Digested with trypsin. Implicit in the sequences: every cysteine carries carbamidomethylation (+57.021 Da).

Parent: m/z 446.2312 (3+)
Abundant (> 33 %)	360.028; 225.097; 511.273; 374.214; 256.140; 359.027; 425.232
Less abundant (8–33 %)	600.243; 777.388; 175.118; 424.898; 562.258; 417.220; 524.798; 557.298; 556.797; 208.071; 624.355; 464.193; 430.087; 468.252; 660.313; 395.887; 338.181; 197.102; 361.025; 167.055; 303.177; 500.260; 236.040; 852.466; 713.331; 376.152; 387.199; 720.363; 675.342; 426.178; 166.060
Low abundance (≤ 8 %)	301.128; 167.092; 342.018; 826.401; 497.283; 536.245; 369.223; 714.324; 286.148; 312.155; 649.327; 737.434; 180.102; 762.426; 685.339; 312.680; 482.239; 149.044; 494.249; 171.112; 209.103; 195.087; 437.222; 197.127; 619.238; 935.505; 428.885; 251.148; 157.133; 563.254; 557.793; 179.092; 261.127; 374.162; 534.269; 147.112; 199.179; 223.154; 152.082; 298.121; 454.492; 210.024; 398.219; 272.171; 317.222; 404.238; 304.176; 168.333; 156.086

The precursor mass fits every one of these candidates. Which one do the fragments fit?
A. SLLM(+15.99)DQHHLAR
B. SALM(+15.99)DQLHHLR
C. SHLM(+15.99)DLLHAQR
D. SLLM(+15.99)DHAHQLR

C, which is SHLM(+15.99)DLLHAQR.

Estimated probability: 0.99
Interpreted peaks: 175.118 y1, 197.102 a2, 225.097 b2, 256.140 y4(2+), 286.148 y2-17, 303.177 y2, 312.680 y5(2+), 338.181 b3, 369.223 y6(2+), 374.214 y3, 376.152 internal LM(+15.99)D, 417.220 y10(3+), 424.898 precursor-64(3+), 425.232 precursor-64(3+) iso1, 482.239 b8(2+), 494.249 y4-17, 511.273 y4, 524.798 y9-64(2+), 536.245 b5-64, 556.797 y9(2+), 557.298 y9(2+) iso1, 600.243 b5, 624.355 y5, 649.327 b6-64, 713.331 b6, 737.434 y6, 852.466 y7, 935.505 y8-64